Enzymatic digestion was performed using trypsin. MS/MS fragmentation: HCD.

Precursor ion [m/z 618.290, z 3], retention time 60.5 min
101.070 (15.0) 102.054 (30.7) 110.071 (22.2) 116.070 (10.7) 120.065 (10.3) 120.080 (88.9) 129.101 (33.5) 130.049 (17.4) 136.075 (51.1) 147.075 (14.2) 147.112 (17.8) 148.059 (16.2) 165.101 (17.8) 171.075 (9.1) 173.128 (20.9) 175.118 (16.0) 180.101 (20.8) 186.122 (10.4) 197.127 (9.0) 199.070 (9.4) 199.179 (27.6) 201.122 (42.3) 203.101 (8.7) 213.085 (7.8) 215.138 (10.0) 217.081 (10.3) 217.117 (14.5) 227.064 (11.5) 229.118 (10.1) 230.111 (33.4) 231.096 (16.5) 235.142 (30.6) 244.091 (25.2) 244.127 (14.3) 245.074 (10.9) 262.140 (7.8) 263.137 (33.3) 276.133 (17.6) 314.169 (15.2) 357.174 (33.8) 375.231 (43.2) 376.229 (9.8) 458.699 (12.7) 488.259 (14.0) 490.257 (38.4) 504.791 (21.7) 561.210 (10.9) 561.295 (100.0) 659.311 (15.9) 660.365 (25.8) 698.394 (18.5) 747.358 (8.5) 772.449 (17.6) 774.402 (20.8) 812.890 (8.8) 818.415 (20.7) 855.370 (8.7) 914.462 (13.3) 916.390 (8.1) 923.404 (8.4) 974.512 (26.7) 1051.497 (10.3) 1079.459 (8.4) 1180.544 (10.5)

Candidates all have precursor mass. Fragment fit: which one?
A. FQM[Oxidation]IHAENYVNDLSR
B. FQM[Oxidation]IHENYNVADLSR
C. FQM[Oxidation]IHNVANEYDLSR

Chosen: B (FQM[Oxidation]IHENYNVADLSR). Compare the matched b and y ions: 6 for A, 13 for B and 6 for C.

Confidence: 99%
Fragment ions: [(561.30, "y5"), (120.08, "F immonium"), (136.08, "Y immonium"), (375.23, "y3"), (490.26, "y4"), (102.05, "E immonium"), (660.37, "y6"), (110.07, "H immonium"), (774.40, "y7"), (276.13, "b2"), (175.12, "y1"), (659.31, "y11++"), (101.07, "Q immonium"), (458.70, "b7++"), (1180.54, "y10"), (1051.50, "y9"), (1079.46, "b8"), (916.39, "b7")]